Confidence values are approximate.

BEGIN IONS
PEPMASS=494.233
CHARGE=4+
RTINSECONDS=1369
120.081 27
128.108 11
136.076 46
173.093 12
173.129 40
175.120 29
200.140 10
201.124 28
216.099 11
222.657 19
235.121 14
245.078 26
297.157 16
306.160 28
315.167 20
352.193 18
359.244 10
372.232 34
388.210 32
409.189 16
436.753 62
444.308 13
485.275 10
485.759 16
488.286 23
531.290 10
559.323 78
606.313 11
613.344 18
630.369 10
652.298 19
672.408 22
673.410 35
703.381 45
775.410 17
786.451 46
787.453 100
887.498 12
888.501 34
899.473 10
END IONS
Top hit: FFNVYGPNEYHKGDMR
Reliability: 90%
Other candidates: none close
Matched intensity: 16%; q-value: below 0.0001; Protein: ADP-L-glycero-D-manno-heptose-6-epimerase (hldD, Q72ET7); Location: 168-183
Fragment matches: y1 at 175.12 | y2 at 306.16 | y11²⁺ at 652.30 | b3 at 409.19 | imm. F at 120.08 | imm. Y at 136.08
Probable co-eluting peptide: VTNLAELAR (2+, m/z 493.79): b2 at 201.12 | b3 at 315.17 | y3 at 359.24 | y4 at 488.29 | y5 at 559.32 | y6 at 672.41 | y7 at 786.45 | y8 at 887.50

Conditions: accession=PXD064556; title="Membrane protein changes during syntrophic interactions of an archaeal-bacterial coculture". The study covers Nitratidesulfovibrio vulgaris str. Hildenborough and Methanococcus maripaludis S2. The sample: material: whole cells; medium: CCMA medium, anaerobic, 37 °C; time: stationary phase. The proteins had been digested by trypsin. How were the spectra acquired? On Orbitrap Exploris 480, using HCD.